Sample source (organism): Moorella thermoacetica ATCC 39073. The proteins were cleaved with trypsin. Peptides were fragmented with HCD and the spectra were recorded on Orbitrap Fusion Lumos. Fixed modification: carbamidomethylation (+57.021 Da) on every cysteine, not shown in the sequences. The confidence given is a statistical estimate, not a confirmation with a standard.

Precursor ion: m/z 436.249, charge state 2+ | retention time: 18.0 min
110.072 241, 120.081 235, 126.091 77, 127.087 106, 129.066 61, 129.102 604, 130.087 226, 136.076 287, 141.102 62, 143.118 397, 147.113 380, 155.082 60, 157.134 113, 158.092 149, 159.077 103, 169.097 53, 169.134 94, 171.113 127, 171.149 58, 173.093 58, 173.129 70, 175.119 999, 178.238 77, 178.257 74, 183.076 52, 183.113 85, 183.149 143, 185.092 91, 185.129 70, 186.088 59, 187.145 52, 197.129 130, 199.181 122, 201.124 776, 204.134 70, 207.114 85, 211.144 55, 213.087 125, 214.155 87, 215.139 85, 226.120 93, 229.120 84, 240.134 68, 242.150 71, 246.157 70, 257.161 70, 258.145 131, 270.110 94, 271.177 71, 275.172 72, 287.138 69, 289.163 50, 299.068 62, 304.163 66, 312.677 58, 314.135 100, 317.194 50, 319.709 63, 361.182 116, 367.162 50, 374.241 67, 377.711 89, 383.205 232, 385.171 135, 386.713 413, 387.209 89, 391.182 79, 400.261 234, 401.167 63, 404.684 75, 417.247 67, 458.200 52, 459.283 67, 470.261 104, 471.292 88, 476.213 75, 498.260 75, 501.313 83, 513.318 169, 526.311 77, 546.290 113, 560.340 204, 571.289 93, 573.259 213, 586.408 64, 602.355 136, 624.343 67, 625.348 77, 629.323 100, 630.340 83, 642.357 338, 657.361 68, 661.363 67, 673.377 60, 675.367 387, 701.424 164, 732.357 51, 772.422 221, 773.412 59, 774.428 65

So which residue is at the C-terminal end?
K, lysine.

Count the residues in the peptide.
Peptide length = 8 residues.

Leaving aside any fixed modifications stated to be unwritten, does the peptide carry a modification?
None.

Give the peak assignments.
- y1 +K, 147.113
- y2 +Q, 275.172
- y5 +TAL, 560.340
- y6 +D, 675.367
- y7 +P, 772.422
- y7++, 386.713
- b2 +VP, 197.129
- y1-H2O, 129.102
- y1-NH3, 130.087
- y2-H2O, 257.161
- y2-NH3, 258.145
- y6-H2O, 657.361
- y7-H2O++, 377.711
- a2, 169.134

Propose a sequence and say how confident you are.
1. VPDTALQK | 98%

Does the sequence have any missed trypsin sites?
None present.

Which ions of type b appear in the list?
b2.

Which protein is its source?
N-terminal methylation protein (Moth_1551, Q2RI79), residues 132 to 139.

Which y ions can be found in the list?
y1, y2, y5, y6 and y7.